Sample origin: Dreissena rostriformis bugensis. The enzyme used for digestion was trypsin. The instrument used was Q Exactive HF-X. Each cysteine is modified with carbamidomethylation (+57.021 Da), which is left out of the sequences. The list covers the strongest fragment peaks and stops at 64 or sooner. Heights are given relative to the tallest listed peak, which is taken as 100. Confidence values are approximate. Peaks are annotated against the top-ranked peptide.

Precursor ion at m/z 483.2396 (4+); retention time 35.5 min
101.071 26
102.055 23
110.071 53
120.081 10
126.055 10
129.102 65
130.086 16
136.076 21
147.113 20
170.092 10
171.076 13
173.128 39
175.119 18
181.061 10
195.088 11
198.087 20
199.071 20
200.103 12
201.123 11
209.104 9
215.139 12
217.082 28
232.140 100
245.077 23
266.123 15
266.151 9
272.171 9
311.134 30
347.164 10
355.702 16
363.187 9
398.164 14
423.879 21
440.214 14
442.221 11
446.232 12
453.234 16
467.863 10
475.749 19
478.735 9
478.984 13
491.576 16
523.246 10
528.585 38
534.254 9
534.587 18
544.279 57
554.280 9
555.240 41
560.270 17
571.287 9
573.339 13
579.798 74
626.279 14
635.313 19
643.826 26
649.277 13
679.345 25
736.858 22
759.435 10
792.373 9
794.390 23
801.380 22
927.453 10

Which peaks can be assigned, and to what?
175.119 → y1
232.140 → y2
347.164 → y3
446.232 → y4
794.390 → y7
475.749 → y8^2+
544.279 → y9^2+
363.187 → y9^3+
579.798 → y10^2+
643.826 → y11^2+
679.345 → y12^2+
453.234 → y12^3+
736.858 → y13^2+
491.576 → y13^3+
801.380 → y14^2+
534.587 → y14^3+
571.287 → y10-NH3^2+
635.313 → y11-NH3^2+
198.087 → b2-H2O
199.071 → b2-NH3
440.214 → b4-H2O
555.240 → b5-H2O
626.279 → b6-H2O
101.071 → a1
478.735 → precursor-H2O^4+
478.984 → precursor-NH3^4+
173.128 → internal-SI-CO
200.103 → internal-AQ
201.123 → internal-SI
209.104 → internal-AH
217.082 → internal-ED-CO
245.077 → internal-ED
102.055 → imm. E
110.071 → imm. H

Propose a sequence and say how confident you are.
QSIEDAQAHRPHNVDGR
Confidence: 99%

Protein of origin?
RRM domain-containing protein (DPMN_153994, A0A9D4J5B4, Dreissena polymorpha), residues 67 to 83.

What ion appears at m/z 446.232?
That peak, m/z 446.232, is y4: the last 4 residues (VDGR), charge 1+.